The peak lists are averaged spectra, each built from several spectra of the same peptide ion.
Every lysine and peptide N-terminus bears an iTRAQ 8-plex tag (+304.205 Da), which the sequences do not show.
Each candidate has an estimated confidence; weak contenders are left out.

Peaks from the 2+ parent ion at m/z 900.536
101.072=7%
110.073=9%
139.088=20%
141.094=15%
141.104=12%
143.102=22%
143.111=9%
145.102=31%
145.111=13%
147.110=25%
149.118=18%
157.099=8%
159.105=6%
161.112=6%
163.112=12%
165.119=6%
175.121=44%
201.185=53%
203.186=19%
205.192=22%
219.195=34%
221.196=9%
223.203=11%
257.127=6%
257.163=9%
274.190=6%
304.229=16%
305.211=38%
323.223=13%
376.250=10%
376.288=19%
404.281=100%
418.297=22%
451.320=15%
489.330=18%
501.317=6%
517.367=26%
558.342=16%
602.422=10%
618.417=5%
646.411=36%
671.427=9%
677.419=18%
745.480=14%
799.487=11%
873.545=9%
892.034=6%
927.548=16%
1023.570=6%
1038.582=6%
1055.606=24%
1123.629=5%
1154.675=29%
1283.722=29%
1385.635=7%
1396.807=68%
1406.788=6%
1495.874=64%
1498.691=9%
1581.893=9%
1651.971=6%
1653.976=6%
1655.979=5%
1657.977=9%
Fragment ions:
* 101.072 = imm(Q)
* 175.121 = y1
* 257.127 = internal QQ
* 257.163 = y2-NH3
* 274.190 = y2
* 305.211 = whole tag
* 376.288 = a1
* 404.281 = b1
* 501.317 = y5
* 517.367 = b2
* 558.342 = y6
* 618.417 = a3
* 646.411 = b3
* 671.427 = y7
* 745.480 = b4
* 799.487 = y8
* 873.545 = b5
* 892.034 = p-NH3^2+
* 927.548 = y9
* 1038.582 = y10-NH3
* 1055.606 = y10
* 1154.675 = y11
* 1283.722 = y12
* 1396.807 = y13
Call: VLEVQQQLGGGIVR
Est. probability: 99%
Modified residues: only the fixed ones
Elemental formula: C72[13C]7H138N23[15N]O23
Matched intensity: 47%
Bond coverage: 11 of 13
Protein match: ATP synthase subunit beta (atpD, P0ABB4)
Taxon: Escherichia coli

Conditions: Derived from Escherichia coli. The fragmentation method was HCD.